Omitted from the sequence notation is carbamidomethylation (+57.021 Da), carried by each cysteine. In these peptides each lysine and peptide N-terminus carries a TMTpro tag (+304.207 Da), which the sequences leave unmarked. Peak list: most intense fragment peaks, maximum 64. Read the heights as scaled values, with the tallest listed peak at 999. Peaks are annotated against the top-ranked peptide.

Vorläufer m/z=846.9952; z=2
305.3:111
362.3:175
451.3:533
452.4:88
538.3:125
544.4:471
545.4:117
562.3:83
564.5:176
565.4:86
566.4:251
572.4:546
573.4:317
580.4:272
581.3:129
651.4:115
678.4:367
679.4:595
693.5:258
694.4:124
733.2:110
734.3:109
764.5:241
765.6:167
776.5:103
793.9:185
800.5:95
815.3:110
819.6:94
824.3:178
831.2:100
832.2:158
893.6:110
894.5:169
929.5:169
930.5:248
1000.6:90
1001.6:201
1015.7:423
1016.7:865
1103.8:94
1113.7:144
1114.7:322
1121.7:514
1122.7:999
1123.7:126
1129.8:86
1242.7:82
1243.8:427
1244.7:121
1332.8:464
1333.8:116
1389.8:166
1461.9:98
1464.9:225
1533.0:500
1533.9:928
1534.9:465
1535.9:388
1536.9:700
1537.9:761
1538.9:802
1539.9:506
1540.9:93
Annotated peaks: 451.3 -> y1 +K, 580.4 -> y2 +E, 693.5 -> y3 +I, 764.5 -> y4 +A, 893.6 -> y5 +E, 1121.7 -> y7 +PM, 362.3 -> b1 +G, 572.4 -> b3 +PL, 800.5 -> b5 +PM, 929.5 -> b6 +E, 1000.6 -> b7 +A, 1113.7 -> b8 +I, 1242.7 -> b9 +E, 562.3 -> y2-H2O, 651.4 -> b4-H2O, 544.4 -> a3, 452.4 -> y1 isotope, 581.3 -> y2 isotope, 694.4 -> y3 isotope
Top candidate: GPLPMEAIEK, 99%
Molecular formula: C64[13C]14H131N13[15N]4O21S; Mass error: -1.1 ppm; Taxon: Homo sapiens; Precursor neutral mass: 1691.976 Da

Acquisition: Material from Homo sapiens was analysed. The protease used was trypsin. MS/MS on Orbitrap Eclipse, fragmentation by CID. The fragment scans are low resolution (about ±0.5 m/z).